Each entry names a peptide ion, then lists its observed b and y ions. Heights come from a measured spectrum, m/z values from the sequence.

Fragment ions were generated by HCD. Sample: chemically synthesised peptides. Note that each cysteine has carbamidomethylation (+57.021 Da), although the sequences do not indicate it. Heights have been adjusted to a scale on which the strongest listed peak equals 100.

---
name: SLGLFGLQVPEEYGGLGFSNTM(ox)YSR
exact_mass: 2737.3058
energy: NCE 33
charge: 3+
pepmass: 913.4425
mzs: [175.12,201.12,258.14,262.15,371.23,425.21,437.69,511.22,518.30,572.25,575.32,596.28,673.30,688.40,787.34,816.46,874.37,912.40,915.53,1021.44,1078.46,1141.63,1184.55,1191.55,1248.57,1270.67,1305.59,1433.73,1468.65,1490.75,1547.77,1597.70,1726.74,1823.79]
intensities: [17,16,38,17,12,19,2,3,7,12,5,3,17,10,27,17,71,11,37,36,100,4,13,8,14,9,22,2,9,2,7,4,2,5]
ion: ["y1","b2","b3","y2","b4","y3","y7²⁺","y8²⁺","b5","y4","b6","y10²⁺","y5","b7","y6","b8","y7","y16²⁺","b9","y8","y9","b11","y21²⁺","y10","y11","b12","y12","b13","y13","b14","b15","y14","y15","y16"]

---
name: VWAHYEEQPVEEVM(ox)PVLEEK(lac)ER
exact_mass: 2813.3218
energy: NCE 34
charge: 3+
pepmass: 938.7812
mzs: [175.12,286.15,304.16,494.25,504.28,522.23,536.29,570.76,620.29,633.32,657.31,762.36,786.36,872.39,875.45,915.40,974.52,1043.46,1071.57,1140.51,1218.60,1239.58,1497.66]
intensities: [35,5,3,7,6,5,3,7,4,10,6,17,9,4,22,12,8,56,100,3,17,11,7]
ion: ["y1","b2","y2","b4","y3","b8²⁺","y8²⁺","b9²⁺","b10²⁺","y4","b5","y5","b6","b14²⁺","y6","b7","y7","b8","y8","b9","y9","b10","b12"]

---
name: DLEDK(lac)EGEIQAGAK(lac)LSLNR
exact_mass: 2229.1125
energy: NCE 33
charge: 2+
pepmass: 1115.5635
mzs: [175.12,229.12,289.16,358.16,402.25,473.19,489.28,602.36,802.35,802.48,930.54,1001.57,1129.63,1242.72,1428.78,1557.82]
intensities: [56,88,37,43,22,17,97,45,14,28,91,79,100,64,71,30]
ion: ["y1","b2","y2","b3","y3","b4","y4","y5","b6","y6","y8","y9","y10","y11","y13","y14"]

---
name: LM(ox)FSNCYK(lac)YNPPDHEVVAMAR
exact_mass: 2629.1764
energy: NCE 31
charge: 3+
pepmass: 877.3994
mzs: [175.12,189.10,261.13,408.20,448.23,456.74,495.23,547.30,562.78,611.31,646.37,668.33,749.86,769.30,849.92,859.86,912.47,931.45,1027.50,1042.45,1124.55,1221.60,1228.54,1335.65,1498.71,1698.83,1718.72]
intensities: [100,2,51,8,14,3,2,7,5,56,7,14,5,7,9,1,10,15,6,3,18,38,1,11,1,1,1]
ion: ["y1","y3²⁺","b2","b3","y4","y8²⁺","b4","y5","y10²⁺","y11²⁺","y6","y12²⁺","y13²⁺","b6","y14²⁺","b13²⁺","y8","y15²⁺","y9","b16²⁺","y10","y11","b20²⁺","y12","y13","y14","b13"]

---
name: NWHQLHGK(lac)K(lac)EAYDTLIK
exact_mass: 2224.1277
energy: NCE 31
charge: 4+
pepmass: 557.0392
mzs: [147.11,187.14,260.20,295.18,301.13,373.28,376.71,425.22,438.19,468.23,474.33,516.28,537.27,566.25,589.36,637.33,679.33,701.85,705.38,737.37,752.42,816.39,823.46,830.45,873.41,1073.53]
intensities: [71,11,31,3,25,4,6,54,18,39,54,5,38,5,89,100,17,96,1,23,94,9,22,9,2,11]
ion: ["y1","y3²⁺","y2","y5²⁺","b2","y3","y6²⁺","b9³⁺","b3","b10³⁺","y4","y12³⁺","b8²⁺","b4","y5","b9²⁺","b5","b10²⁺","y11²⁺","b11²⁺","y6","b6","y7","y13²⁺","b7","b8"]

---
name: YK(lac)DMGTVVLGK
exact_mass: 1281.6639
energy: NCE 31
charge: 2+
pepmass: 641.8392
mzs: [147.11,204.13,258.18,317.22,334.14,364.19,416.29,434.20,460.25,479.21,515.36,560.31,610.25,667.28,673.42,768.32,804.46,867.39,919.49,966.46,1119.61]
intensities: [33,45,1,65,1,42,31,3,5,45,2,6,3,4,27,3,28,5,100,5,13]
ion: ["y1","y2","y5²⁺","y3","b5²⁺","b2","y4","b7²⁺","y9²⁺","b3","y5","y10²⁺","b4","b5","y7","b6","y8","b7","y9","b8","y10"]

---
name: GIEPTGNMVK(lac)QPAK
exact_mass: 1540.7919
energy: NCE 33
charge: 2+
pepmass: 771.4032
mzs: [147.11,171.11,218.15,315.20,614.31,643.38,899.43,1227.60,1395.69]
intensities: [58,6,22,62,5,100,55,76,17]
ion: ["y1","b2","y2","y3","b11²⁺","y5","b9","b11","b13"]

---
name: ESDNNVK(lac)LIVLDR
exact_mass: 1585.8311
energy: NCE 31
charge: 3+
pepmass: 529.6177
mzs: [175.12,217.08,251.65,290.15,308.19,403.23,430.19,446.15,464.79,486.74,502.30,514.33,543.28,560.19,571.35,615.38,628.37,649.35,659.26,728.47,859.38,928.58,972.46,1027.65,1085.55,1141.69]
intensities: [59,8,3,15,8,48,6,1,7,3,100,2,1,18,1,75,3,1,17,76,15,25,7,1,1,1]
ion: ["y1","b2","y4²⁺","y2","y5²⁺","y3","b7²⁺","b4","y7²⁺","b8²⁺","y4","y8²⁺","b9²⁺","b5","y9²⁺","y5","y10²⁺","b11²⁺","b6","y6","b7","y7","b8","y8","b9","y9"]

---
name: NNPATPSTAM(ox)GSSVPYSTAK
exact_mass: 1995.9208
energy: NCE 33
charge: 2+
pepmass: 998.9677
mzs: [147.11,218.15,229.09,319.20,326.15,397.18,406.23,498.23,569.29,666.35,750.36,765.41,800.88,852.45,884.92,939.48,996.50,1143.54,1214.57,1315.62,1402.65,1499.70,1600.75]
intensities: [4,6,34,4,22,15,11,11,2,100,13,6,4,10,8,6,18,9,8,6,3,49,4]
ion: ["y1","y2","b2","y3","b3","b4","y4","b5","y5","y6","y15²⁺","y7","y16²⁺","y8","y18²⁺","y9","y10","y11","y12","y13","y14","y15","y16"]

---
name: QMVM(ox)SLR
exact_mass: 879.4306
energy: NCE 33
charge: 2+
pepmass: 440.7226
mzs: [175.12,288.20,375.24,522.27,621.34]
intensities: [100,6,10,14,11]
ion: ["y1","y2","y3","y4","y5"]